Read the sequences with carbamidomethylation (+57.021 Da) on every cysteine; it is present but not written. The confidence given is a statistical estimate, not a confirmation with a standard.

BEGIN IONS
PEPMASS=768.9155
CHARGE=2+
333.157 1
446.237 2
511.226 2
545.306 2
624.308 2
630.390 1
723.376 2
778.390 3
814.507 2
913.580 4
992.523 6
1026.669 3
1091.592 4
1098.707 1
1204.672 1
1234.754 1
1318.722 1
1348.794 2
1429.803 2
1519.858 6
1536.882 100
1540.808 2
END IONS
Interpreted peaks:
* 778.390 = y8
* 992.523 = y9 +K[+86.0368]
* 1091.592 = y10 +V
* 1204.672 = y11 +L
* 1318.722 = y12 +N
* 333.157 = b3 +AFN
* 446.237 = b4 +L
* 545.306 = b5 +V
Candidate peptides:
- AFNLVK[+86.0368]DSATGLSK: 40%

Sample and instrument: The biological source of the sample is Mus musculus. The digesting enzyme was trypsin. Recorded on timsTOF Pro. Multiply charged fragments may be listed at their singly charged m/z, since the data were charge-deconvoluted.